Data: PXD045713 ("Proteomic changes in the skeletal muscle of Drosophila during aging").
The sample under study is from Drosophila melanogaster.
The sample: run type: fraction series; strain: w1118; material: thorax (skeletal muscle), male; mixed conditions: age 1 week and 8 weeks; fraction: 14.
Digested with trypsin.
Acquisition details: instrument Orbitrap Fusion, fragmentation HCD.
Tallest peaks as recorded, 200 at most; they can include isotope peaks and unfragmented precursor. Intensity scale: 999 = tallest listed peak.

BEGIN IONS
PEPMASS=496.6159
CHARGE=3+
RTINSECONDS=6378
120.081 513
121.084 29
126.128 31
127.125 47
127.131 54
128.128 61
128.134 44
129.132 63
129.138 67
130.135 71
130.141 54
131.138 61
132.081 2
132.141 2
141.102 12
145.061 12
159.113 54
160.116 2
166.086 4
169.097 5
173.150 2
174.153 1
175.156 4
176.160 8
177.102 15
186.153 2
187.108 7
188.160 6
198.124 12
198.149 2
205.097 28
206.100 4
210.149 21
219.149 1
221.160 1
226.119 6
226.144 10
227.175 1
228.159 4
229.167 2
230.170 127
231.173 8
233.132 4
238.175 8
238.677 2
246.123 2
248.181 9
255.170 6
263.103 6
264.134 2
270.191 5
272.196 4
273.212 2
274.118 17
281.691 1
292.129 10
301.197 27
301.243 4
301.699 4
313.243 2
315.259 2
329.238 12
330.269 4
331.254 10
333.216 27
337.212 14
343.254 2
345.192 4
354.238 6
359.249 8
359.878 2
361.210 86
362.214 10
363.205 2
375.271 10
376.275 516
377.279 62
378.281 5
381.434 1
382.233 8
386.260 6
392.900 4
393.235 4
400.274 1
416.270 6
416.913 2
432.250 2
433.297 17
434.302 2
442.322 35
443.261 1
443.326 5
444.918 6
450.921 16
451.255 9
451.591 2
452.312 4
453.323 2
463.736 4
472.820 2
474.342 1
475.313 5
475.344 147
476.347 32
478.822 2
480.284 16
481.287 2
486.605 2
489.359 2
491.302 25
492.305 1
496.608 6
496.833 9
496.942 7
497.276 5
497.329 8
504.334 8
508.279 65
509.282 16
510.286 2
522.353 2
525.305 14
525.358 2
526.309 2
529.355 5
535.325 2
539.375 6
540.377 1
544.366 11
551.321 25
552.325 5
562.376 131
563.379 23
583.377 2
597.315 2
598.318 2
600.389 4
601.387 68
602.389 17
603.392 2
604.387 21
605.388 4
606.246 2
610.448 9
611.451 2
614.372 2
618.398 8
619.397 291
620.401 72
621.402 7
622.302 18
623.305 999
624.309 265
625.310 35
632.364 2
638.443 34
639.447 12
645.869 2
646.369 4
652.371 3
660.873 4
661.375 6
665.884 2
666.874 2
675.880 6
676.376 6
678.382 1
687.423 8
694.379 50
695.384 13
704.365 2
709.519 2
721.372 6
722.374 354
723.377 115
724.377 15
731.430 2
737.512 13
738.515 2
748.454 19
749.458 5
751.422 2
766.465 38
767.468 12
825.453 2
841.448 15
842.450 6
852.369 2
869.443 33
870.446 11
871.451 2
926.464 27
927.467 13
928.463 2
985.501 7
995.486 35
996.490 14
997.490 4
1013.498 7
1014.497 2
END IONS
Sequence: (+229.16)-MFDVFGSVK(+229.16) - confident, 99%
Precursor error: -0.1 ppm | Protein match: Innexin inx2 (Inx2, Q9V427) | Residues: 1-9 | Taxon: Drosophila melanogaster | Residues the ladder does not order: none
Fragment assignments: 120.081 F immonium, 121.084 F immonium 13C, 126.128 tag reporter, 127.125 tag reporter, 127.131 tag reporter, 128.128 tag reporter, 128.134 tag reporter, 129.132 tag reporter, 129.138 tag reporter, 130.135 tag reporter, 130.141 tag reporter, 131.138 tag reporter, 132.141 tag reporter 13C, 145.061 int GS, 159.113 int SV-CO, 160.116 int SV-CO 13C, 169.097 int SV-H2O, 177.102 int FG-CO, 187.108 int SV, 205.097 int FG, 206.100 int FG 13C, 230.170 tag ion, 231.173 tag ion 13C, 238.175 y2(2+), 238.677 y2(2+) 13C, 263.103 int FD, 274.118 int FGS-H2O, 281.691 y3(2+), 292.129 int FGS, 301.197 y4-H2O(2+), 301.699 y4-H2O(2+) 13C, 333.216 a1, 359.249 y1-NH3, 361.210 b1, 362.214 b1 13C, 376.275 y1, 377.279 y1 13C, 378.281 y1 13C2, 475.344 y2, 476.347 y2 13C, 480.284 a2, 481.287 a2 13C, 508.279 b2, 509.282 b2 13C, 510.286 b2 13C2, 544.366 y3-H2O, 562.376 y3, 563.379 y3 13C, 601.387 y4-H2O, 602.389 y4-H2O 13C, 603.392 y4-H2O 13C2, 619.397 y4, 620.401 y4 13C, 621.402 y4 13C2, 623.305 b3, 624.309 b3 13C, 625.310 b3 13C2, 694.379 a4, 695.384 a4 13C, 704.365 b4-H2O, 722.374 b4, 723.377 b4 13C, 724.377 b4 13C2, 748.454 y5-H2O, 749.458 y5-H2O 13C, 766.465 y5, 767.468 y5 13C, 841.448 a5, 842.450 a5 13C, 869.443 b5, 870.446 b5 13C, 871.451 b5 13C2, 926.464 b6, 927.467 b6 13C, 928.463 b6 13C2, 985.501 a7, 995.486 b7-H2O, 996.490 b7-H2O 13C, 997.490 b7-H2O 13C2, 1013.498 b7, 1014.497 b7 13C